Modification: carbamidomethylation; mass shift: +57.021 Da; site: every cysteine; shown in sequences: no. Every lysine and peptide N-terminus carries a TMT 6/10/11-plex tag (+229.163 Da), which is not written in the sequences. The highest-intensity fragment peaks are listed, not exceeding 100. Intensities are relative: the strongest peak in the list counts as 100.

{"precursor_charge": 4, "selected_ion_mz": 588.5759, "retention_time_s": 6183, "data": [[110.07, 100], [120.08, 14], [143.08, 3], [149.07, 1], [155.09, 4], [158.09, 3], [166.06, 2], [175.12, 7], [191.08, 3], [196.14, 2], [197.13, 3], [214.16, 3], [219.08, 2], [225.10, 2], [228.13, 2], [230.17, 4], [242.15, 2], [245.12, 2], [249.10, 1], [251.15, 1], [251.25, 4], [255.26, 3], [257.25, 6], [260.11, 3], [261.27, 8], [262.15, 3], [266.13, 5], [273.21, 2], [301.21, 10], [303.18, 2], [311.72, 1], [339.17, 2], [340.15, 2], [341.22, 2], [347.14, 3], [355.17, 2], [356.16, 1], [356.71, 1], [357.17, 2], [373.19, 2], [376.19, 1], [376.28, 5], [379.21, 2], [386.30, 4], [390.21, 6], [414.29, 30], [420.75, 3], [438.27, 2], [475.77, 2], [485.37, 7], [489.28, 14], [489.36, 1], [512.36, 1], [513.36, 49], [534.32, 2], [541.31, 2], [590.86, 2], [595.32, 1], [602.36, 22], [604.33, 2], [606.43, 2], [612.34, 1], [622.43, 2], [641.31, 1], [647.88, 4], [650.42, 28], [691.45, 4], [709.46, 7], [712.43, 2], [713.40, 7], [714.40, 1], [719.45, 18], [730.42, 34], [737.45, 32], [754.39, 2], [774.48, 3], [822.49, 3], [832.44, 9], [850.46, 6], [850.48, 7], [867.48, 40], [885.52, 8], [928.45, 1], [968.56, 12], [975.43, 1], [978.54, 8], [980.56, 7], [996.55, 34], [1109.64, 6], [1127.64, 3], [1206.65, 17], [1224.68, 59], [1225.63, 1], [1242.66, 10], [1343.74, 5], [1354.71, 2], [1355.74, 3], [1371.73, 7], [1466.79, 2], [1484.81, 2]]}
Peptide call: ALVHSMQIDFIHQLVQSR
Confidence: secure, 99%
Molecular formula: C102[13C]4H172N29[15N]O28S
Error: -1.6 ppm
Bond coverage: 16 of 17
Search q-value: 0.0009
From protein: Mediator of RNA polymerase II transcription subunit 14 (Med14, A2ABV5)
Protein positions: 270-287
Species: Mus musculus
Measured neutral mass: 2350.274 Da
Peaks accounted for: 110.07 = imm(H), 120.08 = imm(F), 158.09 = y1-NH3, 175.12 = y1, 191.08 = internal SM-CO, 214.16 = internal QI-CO, 219.08 = internal SM, 225.10 = internal HS, 228.13 = internal VQ, 230.17 = intact tag, 242.15 = internal QI, 245.12 = y2-NH3, 251.15 = internal IH, 260.11 = internal MQ, 262.15 = y2, 266.13 = internal HQ, 273.21 = a1, 301.21 = b1, 341.22 = internal QLV, 347.14 = internal SMQ, 356.71 = y6-H2O²⁺, 373.19 = y3-NH3, 376.19 = internal IDF, 379.21 = internal IHQ, 386.30 = a2, 390.21 = y3, 414.29 = b2, 485.37 = a3, 489.28 = y4, 513.36 = b3, 602.36 = y5, 622.43 = a4, 650.42 = b4, 719.45 = b5-H2O, 730.42 = y6, 737.45 = b5, 850.46 = y7-NH3, 850.48 = b6-H2O, 867.48 = y7, 968.56 = a7, 978.54 = b7-H2O, 980.56 = y8, 996.55 = b7, 1109.64 = b8, 1127.64 = y9, 1206.65 = b9-H2O, 1225.63 = y10-NH3, 1242.66 = y10, 1343.74 = a10, 1354.71 = b10-NH3, 1355.74 = y11, 1371.73 = b10, 1484.81 = b11

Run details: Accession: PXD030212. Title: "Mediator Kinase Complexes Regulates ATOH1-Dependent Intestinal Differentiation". Species: Mus musculus. Organoids lysed in NTEN buffer with protease/phosphatase inhibitors; immunoprecipitation with MED1, MED12, ARID1A or IgG on Protein A/G Dynabeads; TMT isobaric labelling; MS2 acquisition on Orbitrap Exploris 480. The proteins were cleaved with trypsin. The measurements were made on Orbitrap Exploris 480.